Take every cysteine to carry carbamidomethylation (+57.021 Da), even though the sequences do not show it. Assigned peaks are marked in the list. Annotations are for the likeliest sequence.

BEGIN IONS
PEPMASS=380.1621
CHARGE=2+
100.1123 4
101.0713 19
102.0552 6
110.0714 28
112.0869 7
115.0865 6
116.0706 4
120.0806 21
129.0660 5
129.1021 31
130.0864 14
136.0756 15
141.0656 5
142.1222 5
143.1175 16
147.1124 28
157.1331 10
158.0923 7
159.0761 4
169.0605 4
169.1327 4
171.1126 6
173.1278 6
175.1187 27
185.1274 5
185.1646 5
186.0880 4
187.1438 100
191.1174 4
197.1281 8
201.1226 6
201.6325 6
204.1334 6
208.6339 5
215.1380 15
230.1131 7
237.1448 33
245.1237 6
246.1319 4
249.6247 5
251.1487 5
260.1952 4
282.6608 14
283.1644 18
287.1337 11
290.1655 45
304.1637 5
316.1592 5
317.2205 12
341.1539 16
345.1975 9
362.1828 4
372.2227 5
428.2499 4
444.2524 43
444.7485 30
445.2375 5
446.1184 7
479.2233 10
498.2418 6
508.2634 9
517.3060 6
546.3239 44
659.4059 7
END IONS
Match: no reliable match

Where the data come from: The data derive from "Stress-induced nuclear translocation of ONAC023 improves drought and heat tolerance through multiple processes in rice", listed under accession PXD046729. The sample comes from Oryza sativa. Measured on LTQ Orbitrap Velos.